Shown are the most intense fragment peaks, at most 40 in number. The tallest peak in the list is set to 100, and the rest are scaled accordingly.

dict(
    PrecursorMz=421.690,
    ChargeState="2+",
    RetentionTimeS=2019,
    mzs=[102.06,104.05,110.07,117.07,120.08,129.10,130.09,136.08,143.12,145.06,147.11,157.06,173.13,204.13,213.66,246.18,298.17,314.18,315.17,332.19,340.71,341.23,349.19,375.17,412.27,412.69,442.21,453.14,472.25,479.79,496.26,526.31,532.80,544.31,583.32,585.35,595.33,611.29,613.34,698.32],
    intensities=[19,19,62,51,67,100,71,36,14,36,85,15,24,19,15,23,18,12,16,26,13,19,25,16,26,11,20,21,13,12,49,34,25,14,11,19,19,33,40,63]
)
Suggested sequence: GSSDFCVK
Est. probability: 99%
Modified residues: none; Chemical formula: C35H55N9O13S; Theoretical neutral mass: 841.3640 Da; Matched intensity: 52%; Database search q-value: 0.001; Source protein: Putative adenosylhomocysteinase 3 (Ahcyl2, Q68FL4); Residues: 184-191; Species: Mus musculus; Order not fixed by the main ion series: G1-S2
Fragment annotation: y1-H2O at 129.10; y1 at 147.11; y1-NH3 at 130.09; imm(F) at 120.08; y6 at 698.32; a2 at 117.07; y4 at 496.26; b2 at 145.06; y5 at 611.29; y3 at 349.19; y2 at 246.18; int SDFC at 453.14; parent-H2O^2 at 412.69

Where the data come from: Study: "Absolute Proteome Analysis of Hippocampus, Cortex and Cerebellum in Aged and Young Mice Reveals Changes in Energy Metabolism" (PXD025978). Species sampled: Mus musculus. Conditions of this sample: strain: C57BL/10J; extract: SDS lysate, MED FASP LysC and trypsin digest. Proteolytic enzyme: trypsin. Instrument = Q Exactive HF; fragmentation = HCD.